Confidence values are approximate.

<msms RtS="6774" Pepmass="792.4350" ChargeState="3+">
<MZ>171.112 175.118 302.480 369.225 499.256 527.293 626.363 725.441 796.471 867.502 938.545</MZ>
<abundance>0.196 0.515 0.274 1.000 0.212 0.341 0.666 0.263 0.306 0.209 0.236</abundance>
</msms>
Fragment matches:
  171.112 b2
  175.118 y1
  369.225 y3
  499.256 b6
  527.293 y5
  626.363 y6
  725.441 y7
  796.471 y8
  867.502 y9
  938.545 y10
Proposed sequence: AVADAAGLLPSSVDAVAAAVVSAPPR
Estimated confidence: 90%
Error: -1.0 ppm
Backbone bonds with an ion: 10 of 25
Observed mass: 2374.283 Da
Residues the ladder does not order: A1-V2, A3-A6, G7-V16, S22-A23

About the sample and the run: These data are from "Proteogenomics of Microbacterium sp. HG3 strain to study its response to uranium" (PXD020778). Derived from Microbacterium sp. Recorded for this sample: strain: HG3. Digestion: trypsin. MS used: Q Exactive HF.